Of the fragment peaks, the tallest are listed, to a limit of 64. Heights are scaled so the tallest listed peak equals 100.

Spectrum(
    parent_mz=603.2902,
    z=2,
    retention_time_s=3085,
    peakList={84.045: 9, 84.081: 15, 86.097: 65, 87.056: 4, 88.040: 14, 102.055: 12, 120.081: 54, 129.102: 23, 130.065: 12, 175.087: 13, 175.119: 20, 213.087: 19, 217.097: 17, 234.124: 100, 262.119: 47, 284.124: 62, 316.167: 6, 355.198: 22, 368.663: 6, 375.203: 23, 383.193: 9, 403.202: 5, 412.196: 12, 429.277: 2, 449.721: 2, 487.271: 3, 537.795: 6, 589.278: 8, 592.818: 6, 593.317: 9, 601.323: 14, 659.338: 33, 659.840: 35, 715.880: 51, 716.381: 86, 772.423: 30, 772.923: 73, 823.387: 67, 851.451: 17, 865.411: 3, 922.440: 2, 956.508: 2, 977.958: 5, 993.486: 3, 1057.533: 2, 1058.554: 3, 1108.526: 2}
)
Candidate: PDAVPHGEMPR (0.99)
Modified residues: none | Calculated mass: 1204.5659 Da | Cleavages seen: 6 of 10 | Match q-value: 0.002 | Protein match: DNA replication licensing factor MCM5 (Mcm5, P49718) | Neutral mass: 1204.566 Da | Termini: one end was not made by the enzyme | Order taken from the database: P5-H6, G7-P10
Fragment annotation: imm(E-H2O) (84.05); imm(D) (88.04); imm(E) (102.06); y1 (175.12); b2 (213.09); b3 (284.12); a4 (355.20); b4 (383.19); y7^2 (412.20); y5 (589.28); y7 (823.39); y9 (993.49); y10 (1108.53)

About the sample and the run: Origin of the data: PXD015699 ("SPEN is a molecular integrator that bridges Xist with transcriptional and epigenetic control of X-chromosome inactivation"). Species of origin: Mus musculus. Conditions of this sample: material: nuclear extract; extract: GFP-trap immunoprecipitate. Enzymatic digestion was performed using trypsin. MS instrument: Q Exactive HF-X | fragmentation: HCD.